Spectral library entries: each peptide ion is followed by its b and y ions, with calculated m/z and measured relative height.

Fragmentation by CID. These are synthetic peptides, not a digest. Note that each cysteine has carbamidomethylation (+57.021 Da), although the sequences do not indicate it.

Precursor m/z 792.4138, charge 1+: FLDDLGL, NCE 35
261.160	50 b2
376.187	240 b3
417.234	40 y4
491.214	440 b4
532.261	70 y5
604.298	999 b5
645.345	30 y6
661.319	579 b6

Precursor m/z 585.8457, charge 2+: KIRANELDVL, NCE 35
231.170	30 y2
356.709	20 b6++
398.287	20 b3
413.251	60 b7++
470.764	589 b8++
520.298	999 b9++
521.798	20 y9++
712.410	30 b6
825.494	50 b7
929.505	10 y8
940.521	100 b8
1039.589	10 b9
1042.589	20 y9

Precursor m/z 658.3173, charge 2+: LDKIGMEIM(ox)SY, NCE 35
229.118	54 b2
269.113	135 y2
357.213	81 b3
416.149	243 y3
470.297	270 b4
524.264	54 b9++
527.319	162 b5
529.233	189 y4
544.262	108 y9++
567.780	999 b10++
601.775	54 y10++
787.402	243 b7
789.316	189 y6
846.337	243 y7
900.486	324 b8
959.421	243 y8
1047.521	243 b9
1087.516	135 y9
1134.553	216 b10
1202.543	27 y10

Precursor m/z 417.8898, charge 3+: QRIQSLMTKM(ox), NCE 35
166.053	90 y1
263.622	168 y4++
285.167	45 b2
294.148	45 y2
307.174	101 b5++
320.164	90 y5++
363.680	270 y6++
395.196	303 y3
398.251	79 b3
427.709	11 y7++
429.237	67 b7++
479.761	56 b8++
484.251	34 y8++
526.236	999 y4
543.808	90 b9++
562.302	11 y9++
613.342	146 b5
639.320	56 y5
726.426	146 b6

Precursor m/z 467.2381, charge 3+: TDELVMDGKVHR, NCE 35
175.119	31 y1
217.082	198 b2
298.685	198 y5++
312.178	31 y2
346.124	94 b3
356.198	62 y6++
411.246	62 y3
421.719	489 y7++
459.209	104 b4
471.253	73 y8++
527.795	583 y9++
558.277	42 b5
592.316	999 y10++
596.363	42 y5
613.298	21 b11++
649.830	270 y11++
689.317	10 b6
711.390	52 y6
804.344	21 b7
842.430	21 y7

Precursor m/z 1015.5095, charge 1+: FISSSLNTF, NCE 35
348.192	40 b3
381.177	30 y3
435.224	20 b4
494.261	20 y4
522.256	100 b5
581.293	130 y5
635.340	350 b6
668.325	100 y6
749.383	380 b7
755.357	320 y7
850.430	999 b8
868.441	30 y8

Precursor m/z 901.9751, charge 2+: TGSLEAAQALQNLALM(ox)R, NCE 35
322.154	270 y2
359.193	30 b4
435.238	619 y3
487.776	20 y8++
488.235	50 b5
506.276	889 y4
523.295	60 y9++
559.272	80 b6
619.360	320 y5
630.309	150 b7
658.361	10 y12++
722.882	130 y13++
733.403	889 y6
758.368	290 b8
779.424	20 y14++
822.941	30 y15++
829.405	370 b9
851.451	20 y16++
861.461	999 y7
942.489	440 b10
974.545	739 y8
1045.582	919 y9
1070.548	410 b11
1173.641	529 y10
1184.591	210 b12
1244.678	330 y11
1297.675	809 b13
1315.715	330 y12
1368.712	619 b14
1444.758	40 y13
1481.796	280 b15
1628.831	210 b16

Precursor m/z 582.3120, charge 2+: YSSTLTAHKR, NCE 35
175.119	205 y1
251.103	90 b2
303.214	205 y2
306.682	26 y5++
338.135	38 b3
363.224	26 y6++
413.748	205 y7++
431.209	102 b8++
439.182	154 b4
440.273	384 y3
457.264	935 y8++
495.256	90 b9++
500.780	474 y9++
511.310	577 y4
552.266	423 b5
612.358	999 y5
653.314	51 b6
724.351	154 b7
725.442	423 y6
826.489	346 y7
861.410	128 b8
913.521	307 y8
989.505	333 b9
1000.553	51 y9

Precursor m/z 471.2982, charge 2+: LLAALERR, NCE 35
175.119	390 y1
227.175	220 b2
298.213	140 b3
322.696	50 y5++
331.220	999 y2
358.214	230 y6++
369.250	120 b4
414.756	140 y7++
460.263	100 y3
482.334	50 b5
573.347	90 y4
611.376	300 b6
644.384	70 y5
715.421	170 y6
767.477	290 b7

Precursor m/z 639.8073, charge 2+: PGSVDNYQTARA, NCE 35
242.114	120 b3
246.156	80 y2
317.193	60 y3
341.182	70 b4
355.185	30 y6++
418.241	320 y4
456.209	779 b5
469.720	70 y8++
519.254	70 y9++
546.299	420 y5
562.770	50 y10++
570.252	90 b6
591.281	140 y11++
595.283	460 b11++
709.363	370 y6
733.315	40 b7
823.406	999 y7
861.374	60 b8
938.433	629 y8
962.421	30 b9
1033.458	60 b10
1037.501	170 y9
1124.533	140 y10
1181.555	140 y11

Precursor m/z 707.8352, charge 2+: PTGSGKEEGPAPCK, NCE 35
307.143	104 y2
343.161	21 b4
400.183	21 b5
404.196	874 y3
475.233	31 y4
506.241	10 b11++
528.278	135 b6
536.758	31 y10++
554.767	31 b12++
572.286	125 y5
580.274	21 y11++
608.785	624 y12++
629.308	552 y6
634.782	73 b13++
657.320	73 b7
659.309	541 y13++
758.350	219 y7
786.363	333 b8
843.384	114 b9
887.393	239 y8
940.437	21 b10
1011.474	999 b11
1015.488	73 y9
1072.509	187 y10
1108.527	52 b12
1159.541	73 y11
1216.563	177 y12
1268.558	62 b13
1317.610	31 y13

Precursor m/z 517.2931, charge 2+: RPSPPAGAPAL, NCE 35
203.139	20 y2
254.161	60 b2
300.192	659 y3
341.193	30 b3
367.701	80 b8++
371.229	30 y4
416.227	290 b9++
428.250	30 y5
438.246	10 b4
451.746	490 b10++
499.287	120 y6
606.336	50 b6
663.357	30 b7
693.393	30 y8
734.394	999 b8
780.425	50 y9
902.484	40 b10

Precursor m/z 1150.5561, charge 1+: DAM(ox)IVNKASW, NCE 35
334.107	110 b3
447.191	230 b4
491.261	170 y4
546.259	310 b5
605.304	370 y5
660.302	140 b6
704.373	160 y6
788.397	110 b7
817.457	70 y7
859.434	999 b8
946.466	699 b9
964.492	120 y8
1035.529	260 y9

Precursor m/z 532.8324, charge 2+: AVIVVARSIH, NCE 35
156.077	98 y1
171.113	87 b2
269.161	33 y2
284.197	304 b3
292.169	22 y5++
341.703	163 y6++
355.240	98 b7++
356.193	76 y3
383.265	250 b4
391.238	326 y7++
398.756	87 b8++
447.780	999 y8++
455.298	33 b9++
482.334	87 b5
497.314	195 y9++
512.294	152 y4
553.371	22 b6
583.331	500 y5
682.399	825 y6
709.472	87 b7
781.468	532 y7
796.504	119 b8
894.552	185 y8
909.588	945 b9